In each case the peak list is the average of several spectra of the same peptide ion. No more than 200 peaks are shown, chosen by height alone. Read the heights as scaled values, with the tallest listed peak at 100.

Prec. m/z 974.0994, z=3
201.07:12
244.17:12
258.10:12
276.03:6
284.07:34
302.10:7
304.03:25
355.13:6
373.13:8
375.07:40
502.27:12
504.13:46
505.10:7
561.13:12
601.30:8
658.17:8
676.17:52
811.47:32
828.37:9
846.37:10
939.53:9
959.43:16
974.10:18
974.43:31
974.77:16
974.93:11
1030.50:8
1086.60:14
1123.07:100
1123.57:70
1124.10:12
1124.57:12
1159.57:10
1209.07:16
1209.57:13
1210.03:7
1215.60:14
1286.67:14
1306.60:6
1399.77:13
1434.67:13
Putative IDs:
* C[+39.9949]C[+57.0215]AEGDPPAC[+57.0215]YGTVLAEFQPLVEEPK: 99%
PTMs: cyclised carbamidomethylation on C1, carbamidomethylation on C2 and carbamidomethylation on C10 | Calculated mass: 2919.2765 Da | Share of listed intensity explained: 58% | Source protein: Albumin (Alb, P02770) | Residues the ladder does not order: C1-C2, P7-V14, P20-L21, P25-K26
Interpreted peaks: y2 = 244.17 | a2 = 276.03 | b2 = 304.03 | y3-H2O = 355.13 | y3 = 373.13 | b3 = 375.07 | y4 = 502.27 | b4 = 504.13 | b4 13C = 505.10 | b5 = 561.13 | y5 = 601.30 | b6-H2O = 658.17 | b6 = 676.17 | y7 = 811.47 | y8 = 939.53 | y9 = 1086.60 | y20++ = 1123.07 | y22++ = 1209.07 | y10 = 1215.60 | y11 = 1286.67 | y12 = 1399.77

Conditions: The analysed material came from Rattus norvegicus. Fragmentation method: CID. Low-resolution MS/MS; allow 0.5 m/z on fragment masses.